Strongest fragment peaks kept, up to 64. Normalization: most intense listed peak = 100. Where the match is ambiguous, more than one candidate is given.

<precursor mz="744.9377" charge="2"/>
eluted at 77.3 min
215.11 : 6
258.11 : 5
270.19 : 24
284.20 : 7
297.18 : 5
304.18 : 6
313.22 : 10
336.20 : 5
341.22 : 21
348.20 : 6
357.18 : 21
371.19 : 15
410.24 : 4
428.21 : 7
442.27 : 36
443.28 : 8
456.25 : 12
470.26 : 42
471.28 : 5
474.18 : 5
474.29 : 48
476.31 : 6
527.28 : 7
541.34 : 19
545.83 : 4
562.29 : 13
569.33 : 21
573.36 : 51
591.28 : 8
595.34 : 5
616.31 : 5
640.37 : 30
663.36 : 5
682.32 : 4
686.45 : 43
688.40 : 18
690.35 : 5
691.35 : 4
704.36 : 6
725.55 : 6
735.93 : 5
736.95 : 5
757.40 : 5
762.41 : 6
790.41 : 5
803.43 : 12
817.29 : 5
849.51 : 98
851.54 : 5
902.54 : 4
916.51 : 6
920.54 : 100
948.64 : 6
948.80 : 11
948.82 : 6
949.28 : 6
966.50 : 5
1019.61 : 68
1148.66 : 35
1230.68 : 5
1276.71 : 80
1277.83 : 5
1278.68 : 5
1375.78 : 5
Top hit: IVGAEVAYLVDVLK, 0.99
Modified residues: none; Molecular formula: C70H117N15O20; Precursor mass error: +0.6 ppm; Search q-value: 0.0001; Observed mass: 1487.861 Da
Assigned peaks:
474.29  y4
573.36  y5 +V
686.45  y6 +L
849.51  y7 +Y
920.54  y8 +A
1019.61  y9 +V
1148.66  y10 +E
1276.71  y12 +GA
1375.78  y13 +V
688.40  y13^2
341.22  b4
470.26  b5 +E
569.33  b6 +V
640.37  b7 +A
803.43  b8 +Y
916.51  b9 +L
902.54  y8-H2O
313.22  a4
442.27  a5
541.34  a6
735.93  prec-H2O^2
357.18  internal VGAE
371.19  internal AEVA

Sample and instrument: Source organism: Bos taurus. Sample conditions: material: feces; setting: rewilded free-ranging herd, forest and coastal foraging; extract: microbial cell protein, in-gel tryptic digest. The sample was digested using trypsin. The experiment used timsTOF Pro as its mass spectrometer.